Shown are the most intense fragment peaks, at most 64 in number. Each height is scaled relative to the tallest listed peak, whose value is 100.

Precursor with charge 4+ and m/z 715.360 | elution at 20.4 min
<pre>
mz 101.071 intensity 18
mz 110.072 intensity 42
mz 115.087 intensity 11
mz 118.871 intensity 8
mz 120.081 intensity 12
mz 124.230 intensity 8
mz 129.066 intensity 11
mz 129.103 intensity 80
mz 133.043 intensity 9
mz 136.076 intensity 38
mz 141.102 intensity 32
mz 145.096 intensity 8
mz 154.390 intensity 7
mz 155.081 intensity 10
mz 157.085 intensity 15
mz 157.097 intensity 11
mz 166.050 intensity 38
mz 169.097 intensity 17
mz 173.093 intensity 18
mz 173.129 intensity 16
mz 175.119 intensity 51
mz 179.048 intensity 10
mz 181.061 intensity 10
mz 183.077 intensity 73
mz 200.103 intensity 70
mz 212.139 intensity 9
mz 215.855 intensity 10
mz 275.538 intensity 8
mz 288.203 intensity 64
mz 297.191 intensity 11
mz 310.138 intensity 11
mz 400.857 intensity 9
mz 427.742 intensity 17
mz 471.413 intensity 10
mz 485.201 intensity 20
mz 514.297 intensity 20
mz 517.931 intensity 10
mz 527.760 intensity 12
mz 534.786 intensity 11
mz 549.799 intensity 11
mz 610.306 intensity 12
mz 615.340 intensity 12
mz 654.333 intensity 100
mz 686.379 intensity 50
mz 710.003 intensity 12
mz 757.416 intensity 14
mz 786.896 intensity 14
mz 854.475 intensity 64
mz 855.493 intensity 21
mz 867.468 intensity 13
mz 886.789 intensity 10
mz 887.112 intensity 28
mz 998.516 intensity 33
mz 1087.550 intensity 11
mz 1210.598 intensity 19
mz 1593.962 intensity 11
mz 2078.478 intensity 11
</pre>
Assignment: AQPSDNAPAKGNKSPSPPDGSPAATPEIR at M+1, 90%
Chemical formula: C120H193N37O44 | Theoretical neutral mass: 2856.4002 Da | Explained intensity: 58% | Protein: Myc box-dependent-interacting protein 1 (BIN1, O00499) | Protein's organism: Homo sapiens | Observed mass: 2857.411 Da (M+1 peak) | Order not shown by the fragments: A1-Q2, P3-A7, P8-S16, P18-D19, G20-S21, P26-E27
Explained peaks: Imm-Q at 101.071, AP-CO internal at 141.102, AT-CO internal at 145.096, AT-H2O internal at 155.081, AP internal at 169.097, AT internal at 173.093, y1 at 175.119, b2-NH3 at 183.077, b2 at 200.103, y2 at 288.203, PAK internal at 297.191, PPD internal at 310.138, y8++ at 427.742, PSDNA internal at 485.201, y4 at 514.297, y5 at 615.340, y13++ at 654.333, y6 at 686.379, y7 at 757.416, y8 at 854.475, y27+++ at 886.789, y10 at 998.516, y22++ at 1087.550, y12 at 1210.598

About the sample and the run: The sample is from Homo sapiens. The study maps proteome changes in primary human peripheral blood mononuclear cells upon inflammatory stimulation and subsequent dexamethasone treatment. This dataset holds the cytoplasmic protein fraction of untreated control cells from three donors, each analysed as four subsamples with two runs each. The sample: material: peripheral blood mononuclear cells; treatment: untreated control; extract: cytoplasmic proteins; method: LC-MS/MS, Q Exactive. Protease: trypsin. Precursor fragmentation: HCD.